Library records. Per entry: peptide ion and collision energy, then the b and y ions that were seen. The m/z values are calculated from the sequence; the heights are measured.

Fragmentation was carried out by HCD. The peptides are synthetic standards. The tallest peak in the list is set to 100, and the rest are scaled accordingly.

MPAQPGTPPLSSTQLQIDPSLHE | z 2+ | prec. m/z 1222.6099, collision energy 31
582.29 100.0 y5 / 285.12 82.4 y2 / 300.14 61.5 b3 / 428.20 43.4 b4 / 229.10 20.1 b2 / 398.20 16.2 y3 / 697.32 13.4 y6 / 683.32 10.0 b7
938.46 8.1 y8 / 810.40 7.1 y7 / 485.24 6.9 y4 / 1051.54 6.0 y9

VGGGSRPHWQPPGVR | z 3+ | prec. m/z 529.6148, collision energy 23
744.38 100.0 y14++ / 531.77 42.0 b10++ / 525.31 40.3 y5 / 715.87 35.5 y13++ / 748.38 12.2 b8 / 467.74 9.1 b9++ / 157.10 8.5 b2 / 263.16 7.8 y5++
653.37 7.6 y6 / 175.12 5.5 y1 / 514.27 2.6 b6 / 214.12 2.5 b3 / 420.23 2.2 y7++ / 374.70 2.1 b8++ / 428.26 1.8 y4

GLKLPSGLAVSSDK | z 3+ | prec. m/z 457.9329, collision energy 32
436.20 100.0 y4 / 606.31 73.7 y6 / 535.27 57.4 y5 / 653.40 50.7 b7 / 349.17 26.7 y3 / 147.11 21.4 y1 / 262.14 19.6 y2 / 412.29 19.5 b4
171.11 19.0 b2 / 766.48 15.3 b8 / 596.38 14.3 b6 / 837.52 8.9 b9 / 776.41 6.3 y8 / 601.34 6.2 y12++ / 327.20 5.2 b7++ / 960.50 4.6 y10
480.75 4.4 y10++ / 299.21 4.0 b3 / 537.30 3.9 y11++ / 383.74 3.9 b8++ / 863.45 3.6 y9 / 719.39 2.9 y7 / 419.26 2.3 b9++ / 268.14 2.0 y5++

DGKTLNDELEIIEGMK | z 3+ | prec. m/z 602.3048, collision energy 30
819.43 100.0 y7 / 690.39 80.1 y6 / 577.30 67.5 y5 / 873.39 59.6 b8 / 932.51 47.6 y8 / 147.11 45.1 y1 / 464.22 43.2 y4 / 744.35 42.0 b7
335.17 31.4 y3 / 1115.52 23.0 b10 / 372.68 11.1 b7++ / 986.48 9.7 b9 / 629.33 9.0 b6 / 515.28 8.6 b5 / 315.17 5.9 b6++

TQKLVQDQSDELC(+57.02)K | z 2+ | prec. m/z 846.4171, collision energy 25
731.86 100.0 y12++ / 1221.54 62.8 y10 / 570.36 51.4 b5 / 1122.47 50.7 y9 / 230.11 44.0 b2 / 1334.63 41.5 y11 / 471.29 39.3 b4 / 307.14 35.3 y2
1462.72 27.2 y12 / 1385.69 24.3 b12 / 879.39 23.9 y7 / 994.41 23.8 y8 / 549.27 23.5 y4 / 813.45 22.9 b7 / 1143.56 17.8 b10 / 358.21 17.7 b3
751.33 16.4 y6 / 1272.61 13.4 b11 / 664.30 11.5 y5 / 420.23 11.3 y3

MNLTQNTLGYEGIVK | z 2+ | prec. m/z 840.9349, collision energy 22
765.41 100.0 y7 / 1322.70 93.3 y12 / 1093.59 78.6 y10 / 246.09 73.6 b2 / 1221.65 72.9 y11 / 359.17 54.6 b3 / 878.50 49.7 y8 / 718.39 44.5 y13++
979.55 44.3 y9 / 460.22 39.9 b4 / 246.18 27.1 y2 / 545.33 26.3 y5 / 416.29 24.5 y4 / 588.28 24.1 b5 / 1435.78 23.6 y13 / 147.11 21.4 y1
708.39 17.4 y6 / 916.46 16.5 b8 / 702.32 16.4 b6 / 803.37 15.4 b7 / 661.85 14.9 y12++ / 775.41 13.8 y14++ / 1534.76 12.3 b14 / 1136.54 8.1 b10
1265.58 7.9 b11 / 611.33 3.9 y11++ / 973.48 2.9 b9 / 359.27 2.7 y3

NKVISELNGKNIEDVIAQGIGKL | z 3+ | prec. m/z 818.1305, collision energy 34
342.21 100.0 b3 / 243.15 72.4 b2 / 686.42 45.8 y7 / 317.22 45.5 y3 / 487.32 38.3 y5 / 455.30 24.9 b4 / 1142.64 23.3 y11 / 260.20 21.3 y2
1056.09 19.3 y20++ / 799.50 19.1 y8 / 1013.60 16.7 y10 / 1369.77 14.3 y13 / 1105.62 12.7 y21++ / 999.55 12.4 y19++ / 615.38 11.5 y6 / 898.57 10.9 y9
1255.73 10.8 y12 / 955.52 10.5 b9 / 777.91 9.3 b14++ / 827.44 9.2 b15++ / 430.30 8.9 y4 / 599.33 7.5 b11++ / 542.31 7.3 b10++ / 671.37 6.4 b6
983.53 6.3 b18++ / 784.46 6.1 b7 / 834.97 5.9 y16++ / 919.50 5.4 b17++ / 1554.89 4.5 y15 / 1083.62 4.2 b10 / 132.10 3.7 y1 / 1197.66 3.6 b11
891.51 3.4 y17++ / 1068.59 3.3 b20++ / 1668.93 3.2 y16 / 655.88 3.2 b12++ / 883.99 3.2 b16++

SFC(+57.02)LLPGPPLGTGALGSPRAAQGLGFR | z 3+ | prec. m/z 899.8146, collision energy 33
1039.07 100.0 y22++ / 395.14 16.8 b3 / 990.54 7.8 y21++ / 1095.61 7.5 y23++ / 508.22 6.5 b4 / 962.03 6.3 y20++ / 913.51 5.5 y19++ / 808.44 4.1 y17++
175.12 3.9 y1 / 235.11 2.4 b2 / 621.31 1.7 b5 / 748.41 1.1 y7 / 729.40 1.1 y15++ / 665.37 1.0 y13++

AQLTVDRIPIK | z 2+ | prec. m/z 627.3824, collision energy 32
200.10 100.0 b2 / 941.58 72.5 y8 / 1054.66 71.9 y9 / 357.25 28.3 y3 / 840.53 28.0 y7 / 147.11 26.7 y1 / 897.52 22.6 b8 / 626.43 18.8 y5
784.43 18.4 b7 / 527.83 18.3 y9++ / 741.46 18.3 y6 / 313.19 15.0 b3 / 1107.65 14.7 b10 / 591.86 7.0 y10++ / 471.29 5.9 y8++ / 497.79 5.2 b9++
414.23 4.3 b4 / 392.72 4.0 b7++ / 260.20 3.1 y2 / 470.33 2.4 y4 / 449.26 2.2 b8++ / 513.30 0.8 b5 / 628.33 0.7 b6

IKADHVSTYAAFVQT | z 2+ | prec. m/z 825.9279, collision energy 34
579.30 100.0 b11++ / 1157.59 90.9 b11 / 543.78 73.6 b10++ / 248.12 60.9 y2 / 1304.66 54.2 b12 / 664.38 45.9 b6 / 565.30 39.5 y5 / 565.31 39.5 b5
652.84 31.7 b12++ / 1086.55 31.3 y10 / 1086.56 31.3 b10 / 1403.73 22.1 b13 / 120.07 21.0 y1 / 1015.52 20.6 b9 / 508.26 19.8 b9++ / 494.26 16.3 y4
852.46 12.5 b8 / 751.41 10.6 b7 / 347.19 9.5 y3 / 428.25 6.7 b4 / 242.19 6.0 b2 / 702.37 3.9 b13++ / 426.73 3.8 b8++ / 313.22 1.9 b3
376.21 1.8 b7++ / 799.40 1.6 y7

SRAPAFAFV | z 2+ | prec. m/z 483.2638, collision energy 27
701.37 100.0 b7 / 265.15 29.6 y2 / 848.44 24.7 b8 / 630.34 20.4 b6 / 483.26 19.3 y4 / 351.19 17.9 b7++ / 118.09 8.6 y1 / 424.72 4.9 b8++
315.67 3.2 b6++ / 554.30 2.5 y5 / 336.19 0.9 y3 / 315.18 0.8 b3 / 244.14 0.6 b2

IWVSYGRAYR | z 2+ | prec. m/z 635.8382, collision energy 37
175.12 100.0 y1 / 300.17 38.5 b2 / 579.30 27.8 y9++ / 338.18 14.6 y2 / 785.41 12.9 y6 / 872.44 12.5 y7

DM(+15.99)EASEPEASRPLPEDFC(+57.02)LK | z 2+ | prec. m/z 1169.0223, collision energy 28
1111.51 100.0 y19++ / 567.30 82.6 y4 / 829.91 79.3 y14++ / 973.47 52.5 y17++ / 908.42 46.1 y7 / 463.15 40.8 b4 / 937.95 32.3 y16++ / 1037.99 28.5 y18++
1658.82 28.1 y14 / 682.32 16.7 y5 / 1429.63 16.3 b13 / 260.20 13.4 y2 / 420.23 13.3 y3 / 1118.56 12.4 y9 / 263.07 12.1 b2 / 1361.69 11.8 y11
894.44 9.9 y15++ / 679.22 9.2 b6 / 392.11 8.9 b3

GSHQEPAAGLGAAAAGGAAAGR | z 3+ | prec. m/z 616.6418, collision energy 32
559.29 100.0 y7 / 630.33 66.4 y8 / 503.24 60.0 b11++ / 538.76 51.4 b12++ / 701.37 48.5 y9 / 574.28 32.8 b13++ / 502.27 29.1 y6 / 772.41 26.7 y10
835.37 17.9 b9 / 609.80 15.8 b14++ / 474.73 13.5 b10++ / 900.46 13.1 y12 / 374.21 9.6 y4 / 778.35 8.3 b8 / 418.19 7.9 b9++ / 1005.47 7.4 b11
175.12 7.0 y1 / 948.45 6.7 b10 / 445.25 6.5 y5 / 645.32 6.0 b15++ / 303.18 6.0 y3 / 843.44 5.2 y11 / 707.31 4.7 b7 / 232.14 4.6 y2
1076.51 4.2 b12 / 1147.55 2.5 b13 / 410.18 2.3 b4 / 673.83 2.1 b16++ / 315.67 2.0 y8++ / 389.68 1.7 b8++ / 351.19 1.7 y9++ / 737.86 1.7 b18++
282.12 1.3 b3 / 386.71 1.0 y10++ / 223.13 0.8 y5++ / 145.06 0.6 b2